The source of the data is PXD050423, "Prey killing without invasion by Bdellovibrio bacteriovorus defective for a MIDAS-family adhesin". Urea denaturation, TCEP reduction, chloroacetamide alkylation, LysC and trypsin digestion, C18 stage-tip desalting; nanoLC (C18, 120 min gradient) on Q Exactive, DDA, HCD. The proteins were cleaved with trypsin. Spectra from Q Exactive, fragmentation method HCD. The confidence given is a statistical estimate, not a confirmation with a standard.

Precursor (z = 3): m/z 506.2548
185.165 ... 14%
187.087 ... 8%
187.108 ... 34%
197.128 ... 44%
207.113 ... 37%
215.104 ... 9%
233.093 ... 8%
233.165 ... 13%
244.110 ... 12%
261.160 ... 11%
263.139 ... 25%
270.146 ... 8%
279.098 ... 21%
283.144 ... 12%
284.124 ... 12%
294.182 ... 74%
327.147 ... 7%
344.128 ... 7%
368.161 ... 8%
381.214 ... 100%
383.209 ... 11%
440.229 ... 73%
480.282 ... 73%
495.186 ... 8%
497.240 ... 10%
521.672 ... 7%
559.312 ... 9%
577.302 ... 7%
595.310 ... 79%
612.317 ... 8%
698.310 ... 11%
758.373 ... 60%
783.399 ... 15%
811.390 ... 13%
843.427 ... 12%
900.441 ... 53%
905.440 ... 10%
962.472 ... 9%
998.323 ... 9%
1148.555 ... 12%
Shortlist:
1. TAPVWGFYDVSFK: 99%
Molecular formula: C75H101N15O19
Theoretical neutral mass: 1515.7398 Da
Precursor mass error: +1.8 ppm
Matched intensity: 69%
Observed mass: 1515.743 Da
Cleavage: one end was not made by the enzyme
Residues the ladder does not order: T1-P3, F12-K13
Peak assignments:
294.182 → y2
381.214 → y3
480.282 → y4
595.310 → y5
758.373 → y6
905.440 → y7
962.472 → y8
1148.555 → y9
270.146 → b3
612.317 → b6
577.302 → y5-18
187.108 → VS internal
197.128 → PV internal
215.104 → DV internal
244.110 → WG internal
279.098 → YD internal
368.161 → GFY internal
383.209 → PVW internal
440.229 → PVWG internal